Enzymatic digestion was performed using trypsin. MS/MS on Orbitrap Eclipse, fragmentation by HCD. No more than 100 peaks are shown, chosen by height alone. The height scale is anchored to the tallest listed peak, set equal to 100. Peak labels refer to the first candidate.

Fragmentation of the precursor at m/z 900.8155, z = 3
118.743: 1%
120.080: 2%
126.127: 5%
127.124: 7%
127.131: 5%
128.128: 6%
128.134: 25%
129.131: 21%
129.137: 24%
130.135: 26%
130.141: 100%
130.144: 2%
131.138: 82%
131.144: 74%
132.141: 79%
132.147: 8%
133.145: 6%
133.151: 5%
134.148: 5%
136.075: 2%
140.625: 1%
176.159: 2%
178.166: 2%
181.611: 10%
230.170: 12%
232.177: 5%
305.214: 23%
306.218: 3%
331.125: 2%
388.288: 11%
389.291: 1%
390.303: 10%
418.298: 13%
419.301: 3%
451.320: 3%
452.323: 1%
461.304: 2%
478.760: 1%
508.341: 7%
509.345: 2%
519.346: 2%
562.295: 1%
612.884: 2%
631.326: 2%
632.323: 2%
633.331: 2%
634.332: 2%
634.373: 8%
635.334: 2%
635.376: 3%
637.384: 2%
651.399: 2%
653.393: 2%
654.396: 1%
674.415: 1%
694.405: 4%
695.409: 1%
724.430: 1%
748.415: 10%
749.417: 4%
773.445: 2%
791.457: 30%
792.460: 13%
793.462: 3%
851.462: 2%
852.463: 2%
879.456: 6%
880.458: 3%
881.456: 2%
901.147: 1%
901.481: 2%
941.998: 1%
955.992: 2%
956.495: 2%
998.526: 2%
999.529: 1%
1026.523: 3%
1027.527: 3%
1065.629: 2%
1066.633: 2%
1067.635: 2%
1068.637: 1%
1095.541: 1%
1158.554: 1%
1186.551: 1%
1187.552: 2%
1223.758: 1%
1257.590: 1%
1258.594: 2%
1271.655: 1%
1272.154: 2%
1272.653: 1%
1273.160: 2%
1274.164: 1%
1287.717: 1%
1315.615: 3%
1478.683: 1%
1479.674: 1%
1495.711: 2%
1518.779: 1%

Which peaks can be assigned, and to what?
120.080 is imm. F; 126.127 is reporter; 127.124 is reporter; 127.131 is reporter; 128.128 is reporter; 128.134 is reporter; 129.131 is reporter; 129.137 is reporter; 130.135 is reporter; 130.141 is reporter; 130.144 is reporter; 131.138 is reporter; 131.144 is reporter; 132.141 is reporter; 132.147 is reporter; 133.145 is reporter; 133.151 is reporter; 134.148 is reporter; 136.075 is imm. Y; 305.214 is intact tag; 306.218 is intact tag M+1; 331.125 is internal TDN; 390.303 is a1; 418.298 is b1; 419.301 is b1 M+1; 451.320 is y1; 452.323 is y1 M+1; 508.341 is y2; 509.345 is y2 M+1; 519.346 is b2; 634.373 is b3; 635.376 is b3 M+1; 637.384 is y3; 653.393 is internal GYK[+304.2071]; 654.396 is internal GYK[+304.2071] M+1; 694.405 is y4; 695.409 is y4 M+1; 724.430 is internal AGYK[+304.2071]; 748.415 is b4; 749.417 is b4 M+1; 773.445 is y5-H2O; 791.457 is y5; 792.460 is y5 M+1; 793.462 is y5 M+2; 851.462 is a5; 852.463 is a5 M+1; 879.456 is b5; 880.458 is b5 M+1; 881.456 is b5 M+2; 998.526 is a6; 999.529 is a6 M+1; 1026.523 is b6; 1027.527 is b6 M+1; 1158.554 is a7; 1186.551 is b7; 1187.552 is b7 M+1; 1223.758 is y6; 1257.590 is b8; 1258.594 is b8 M+1

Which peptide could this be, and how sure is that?
1. [+304.2071]-ITDNMFC[+57.0215]AGYK[+304.2071]PGEGK[+304.2071] (very strong)

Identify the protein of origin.
Prothrombin (F2, P00735, Bos taurus), residues 547 to 562.